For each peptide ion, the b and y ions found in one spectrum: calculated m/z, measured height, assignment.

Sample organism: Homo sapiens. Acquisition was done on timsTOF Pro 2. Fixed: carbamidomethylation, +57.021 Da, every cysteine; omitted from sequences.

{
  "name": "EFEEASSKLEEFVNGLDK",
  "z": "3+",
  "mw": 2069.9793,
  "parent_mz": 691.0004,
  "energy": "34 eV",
  "mz_values": [277.118, 432.245, 546.288, 645.357, 646.348, 689.864, 733.380, 768.899, 833.420, 897.941, 921.468, 1163.594],
  "intensity_values": [59, 29, 53, 97, 96, 82, 100, 45, 74, 77, 57, 53],
  "ann": ["b2", "y4", "y5", "y6", "y11++", "y12++", "y13++", "y14++", "y15++", "y16++", "y8", "y10"]
}

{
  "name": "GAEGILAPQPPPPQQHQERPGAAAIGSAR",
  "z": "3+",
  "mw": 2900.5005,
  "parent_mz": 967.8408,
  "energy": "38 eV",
  "mz_values": [428.214, 541.298, 612.335, 837.446, 870.479, 984.512, 1033.038, 1145.594, 1181.112, 1237.654],
  "intensity_values": [100, 69, 71, 94, 84, 77, 86, 49, 88, 96],
  "ann": ["b5", "b6", "b7", "b9", "y10", "y19++", "y20++", "y22++", "y23++", "y24++"]
}

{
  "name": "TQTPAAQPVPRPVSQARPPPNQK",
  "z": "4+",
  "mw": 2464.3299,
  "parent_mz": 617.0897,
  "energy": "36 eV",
  "mz_values": [230.114, 331.161, 389.214, 486.267, 680.373, 786.442, 884.502, 948.532, 984.050, 991.521],
  "intensity_values": [49, 60, 77, 6, 79, 68, 100, 76, 50, 38],
  "ann": ["b2", "b3", "y3", "y4", "y6", "y14++", "y16++", "y17++", "y18++", "b10"]
}

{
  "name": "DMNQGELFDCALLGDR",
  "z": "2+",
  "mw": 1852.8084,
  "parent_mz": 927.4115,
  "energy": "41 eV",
  "mz_values": [290.146, 347.167, 361.118, 460.251, 489.176, 546.198, 573.336, 644.373, 675.240, 788.324, 804.403, 919.430, 935.393, 1050.420, 1066.499, 1179.583, 1308.625, 1365.647],
  "intensity_values": [37, 68, 100, 58, 40, 43, 32, 14, 45, 30, 47, 17, 28, 32, 43, 24, 34, 27],
  "ann": ["y2", "y3", "b3", "y4", "b4", "b5", "y5", "y6", "b6", "b7", "y7", "y8", "b8", "b9", "y9", "y10", "y11", "y12"]
}